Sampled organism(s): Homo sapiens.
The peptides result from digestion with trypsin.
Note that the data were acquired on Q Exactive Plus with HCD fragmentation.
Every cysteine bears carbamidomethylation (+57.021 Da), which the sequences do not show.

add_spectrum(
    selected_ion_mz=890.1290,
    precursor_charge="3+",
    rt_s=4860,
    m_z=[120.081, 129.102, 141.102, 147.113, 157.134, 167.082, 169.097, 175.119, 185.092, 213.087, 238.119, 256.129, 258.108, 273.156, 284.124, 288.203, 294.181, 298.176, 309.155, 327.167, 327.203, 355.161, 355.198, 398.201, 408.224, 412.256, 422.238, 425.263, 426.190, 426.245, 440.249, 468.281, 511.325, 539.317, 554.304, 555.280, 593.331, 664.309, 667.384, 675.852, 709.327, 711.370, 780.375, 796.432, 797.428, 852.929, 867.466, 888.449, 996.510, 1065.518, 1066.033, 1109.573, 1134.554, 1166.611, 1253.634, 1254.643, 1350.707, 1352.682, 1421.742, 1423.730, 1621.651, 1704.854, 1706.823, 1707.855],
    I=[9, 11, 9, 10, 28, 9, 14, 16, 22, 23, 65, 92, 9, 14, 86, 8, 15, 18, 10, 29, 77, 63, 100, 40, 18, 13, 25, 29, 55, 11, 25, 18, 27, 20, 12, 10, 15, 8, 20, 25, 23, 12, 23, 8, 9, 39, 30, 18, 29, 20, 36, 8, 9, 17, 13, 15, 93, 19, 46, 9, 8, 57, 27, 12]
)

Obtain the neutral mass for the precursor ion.
2667.365 Da, which is the difference m/z − 1.00728 multiplied by 3.

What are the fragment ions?
175.119 y1 +R, 288.203 y2 +L, 425.263 y3 +H, 554.304 y4 +E, 667.384 y5 +L, 796.432 y6 +E, 867.466 y7 +A, 996.510 y8 +E, 1166.611 y10 +GL, 1253.634 y11 +S, 1350.707 y12 +P, 675.852 y12++, 1421.742 y13 +A, 711.370 y13++, 1704.854 y16 +PAD, 852.929 y16++, 888.449 y17++ +A, 1065.518 y21++, 440.249 b5, 539.317 b6 +V, 422.238 b5-H2O, 157.134 a2, 412.256 a5, 511.325 a6, 238.119 internal PSA-H2O, 256.129 internal PSA, 258.108 internal DAA, 284.124 internal PDA, 298.176 internal LPS, 355.161 internal PDAA, 355.198 internal PSAV, 555.280 internal PSGLEA, 1254.643 y11 M+1

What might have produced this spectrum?
ALPSAVPDAAAPADAPSGLEAELEHLR, probability 0.99

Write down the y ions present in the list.
y1, y2, y3, y4, y5, y6, y7, y8, y10, y11, y12, y13, y16, y17 and y21.